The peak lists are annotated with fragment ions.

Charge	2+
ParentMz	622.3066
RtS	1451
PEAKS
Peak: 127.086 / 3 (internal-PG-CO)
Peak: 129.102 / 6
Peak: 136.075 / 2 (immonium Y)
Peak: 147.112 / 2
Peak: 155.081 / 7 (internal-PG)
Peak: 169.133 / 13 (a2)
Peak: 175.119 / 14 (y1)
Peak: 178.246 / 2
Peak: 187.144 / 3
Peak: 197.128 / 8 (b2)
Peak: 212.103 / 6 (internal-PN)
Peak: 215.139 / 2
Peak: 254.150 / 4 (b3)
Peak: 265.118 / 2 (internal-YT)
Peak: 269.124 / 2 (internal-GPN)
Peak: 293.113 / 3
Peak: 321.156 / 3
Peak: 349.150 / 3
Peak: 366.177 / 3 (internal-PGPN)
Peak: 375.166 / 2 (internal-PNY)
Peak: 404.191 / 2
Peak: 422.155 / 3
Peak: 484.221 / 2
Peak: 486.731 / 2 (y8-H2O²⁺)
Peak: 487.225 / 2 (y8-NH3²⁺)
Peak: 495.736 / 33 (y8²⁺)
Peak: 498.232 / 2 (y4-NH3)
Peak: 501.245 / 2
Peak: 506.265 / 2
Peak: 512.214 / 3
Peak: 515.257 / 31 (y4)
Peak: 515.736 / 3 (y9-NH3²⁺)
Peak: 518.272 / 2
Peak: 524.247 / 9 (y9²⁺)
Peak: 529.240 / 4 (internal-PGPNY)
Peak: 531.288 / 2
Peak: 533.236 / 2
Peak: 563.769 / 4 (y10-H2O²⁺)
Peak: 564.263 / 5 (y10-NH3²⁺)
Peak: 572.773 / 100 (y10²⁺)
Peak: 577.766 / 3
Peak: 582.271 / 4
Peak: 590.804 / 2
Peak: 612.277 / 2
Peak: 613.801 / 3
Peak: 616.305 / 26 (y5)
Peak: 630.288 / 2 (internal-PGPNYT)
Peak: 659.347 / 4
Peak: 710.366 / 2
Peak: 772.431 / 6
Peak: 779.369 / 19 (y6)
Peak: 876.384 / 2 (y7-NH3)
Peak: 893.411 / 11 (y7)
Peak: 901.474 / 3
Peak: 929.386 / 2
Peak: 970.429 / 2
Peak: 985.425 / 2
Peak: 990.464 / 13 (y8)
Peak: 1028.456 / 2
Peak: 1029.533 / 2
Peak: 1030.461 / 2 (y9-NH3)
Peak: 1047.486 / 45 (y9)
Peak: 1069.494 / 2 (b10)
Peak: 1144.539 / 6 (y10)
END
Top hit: VPGPNYTPQDR 0.99
Modifications: none; Chemical formula: C54H82N16O18; Bonds covered: 8 of 10; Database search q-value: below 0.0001; Measured neutral mass: 1242.599 Da; Order not fixed by the main ion series: P8-D10

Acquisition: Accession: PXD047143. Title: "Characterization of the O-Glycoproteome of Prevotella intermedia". Sample from Prevotella intermedia ATCC 25611 = DSM 20706. Sample conditions: strain: ATCC 25611. Protein cleavage by trypsin. Spectra from Orbitrap Fusion Lumos.